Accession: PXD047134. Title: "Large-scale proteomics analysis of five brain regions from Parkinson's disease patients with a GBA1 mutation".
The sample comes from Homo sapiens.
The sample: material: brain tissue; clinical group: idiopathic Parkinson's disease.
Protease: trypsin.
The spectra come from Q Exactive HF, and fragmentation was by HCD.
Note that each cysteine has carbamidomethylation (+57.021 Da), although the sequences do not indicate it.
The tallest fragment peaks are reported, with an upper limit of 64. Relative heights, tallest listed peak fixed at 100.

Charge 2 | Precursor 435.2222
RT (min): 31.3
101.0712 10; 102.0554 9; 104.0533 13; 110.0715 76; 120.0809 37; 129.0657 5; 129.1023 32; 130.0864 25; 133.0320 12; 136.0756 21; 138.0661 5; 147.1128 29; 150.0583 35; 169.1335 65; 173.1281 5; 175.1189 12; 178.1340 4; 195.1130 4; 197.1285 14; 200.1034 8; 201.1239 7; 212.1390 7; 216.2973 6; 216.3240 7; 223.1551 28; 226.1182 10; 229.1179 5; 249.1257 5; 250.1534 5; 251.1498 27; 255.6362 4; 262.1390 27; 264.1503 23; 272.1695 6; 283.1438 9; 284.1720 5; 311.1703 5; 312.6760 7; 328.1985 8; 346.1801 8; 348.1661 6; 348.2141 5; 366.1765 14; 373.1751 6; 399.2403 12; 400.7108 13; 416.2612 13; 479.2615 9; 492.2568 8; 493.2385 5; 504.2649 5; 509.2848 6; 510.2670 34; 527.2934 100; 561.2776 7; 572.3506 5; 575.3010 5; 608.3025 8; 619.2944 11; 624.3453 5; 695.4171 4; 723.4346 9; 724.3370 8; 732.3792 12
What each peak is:
147.1128 y1
262.1390 y2
619.2944 y5
251.1498 b2
608.3025 b5
129.1023 y1-H2O
130.0864 y1-NH3
223.1551 a2
102.0554 imm E
110.0715 imm H
Sequence: IHEDLDK
Assignment confidence: weak
Runners-up: none found